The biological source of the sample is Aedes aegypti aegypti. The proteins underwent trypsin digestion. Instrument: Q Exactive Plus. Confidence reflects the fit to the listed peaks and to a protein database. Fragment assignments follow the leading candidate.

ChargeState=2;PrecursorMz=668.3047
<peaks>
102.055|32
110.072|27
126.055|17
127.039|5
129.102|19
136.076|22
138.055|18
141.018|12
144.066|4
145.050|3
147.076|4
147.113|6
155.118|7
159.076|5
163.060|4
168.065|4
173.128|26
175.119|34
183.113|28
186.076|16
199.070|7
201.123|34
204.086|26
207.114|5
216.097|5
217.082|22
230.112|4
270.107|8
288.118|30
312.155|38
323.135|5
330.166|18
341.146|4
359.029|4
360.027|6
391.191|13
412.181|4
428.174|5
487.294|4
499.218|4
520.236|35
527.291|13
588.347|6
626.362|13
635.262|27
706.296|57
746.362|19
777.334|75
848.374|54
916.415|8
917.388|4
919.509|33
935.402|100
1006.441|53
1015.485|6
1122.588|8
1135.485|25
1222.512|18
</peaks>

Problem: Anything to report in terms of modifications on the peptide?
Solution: No, nothing to report.

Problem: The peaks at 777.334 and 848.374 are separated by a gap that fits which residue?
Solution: For a gap of 71.040, the match is alanine (A), with residue mass 71.037.

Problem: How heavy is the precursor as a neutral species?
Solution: The value is 1334.595 Da, the product of (m/z − 1.00728) and 2.

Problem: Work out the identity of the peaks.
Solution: 175.119: y1 +R, 391.191: y3 +SE, 520.236: y4 +E, 635.262: y5 +D, 706.296: y6 +A, 777.334: y7 +A, 848.374: y8 +A, 935.402: y9 +S, 1006.441: y10 +A, 1135.485: y11 +E, 1222.512: y12 +S, 201.123: b2 +LS, 330.166: b3 +E, 917.388: y9-H2O, 183.113: b2-H2O, 312.155: b3-H2O, 173.128: a2, 159.076: int(AS), 199.070: int(SE-H2O), 217.082: int(SE), 230.112: int(ASA), 270.107: int(SEA-H2O), 288.118: int(SEA), 102.055: imm. E

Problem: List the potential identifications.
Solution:
1. LSEASAAADESER, confident

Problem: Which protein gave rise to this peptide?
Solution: Uncharacterized protein (5575995, A0A6I8T6X1), residues 549 to 561; the same sequence is also encoded elsewhere (other genes: 1).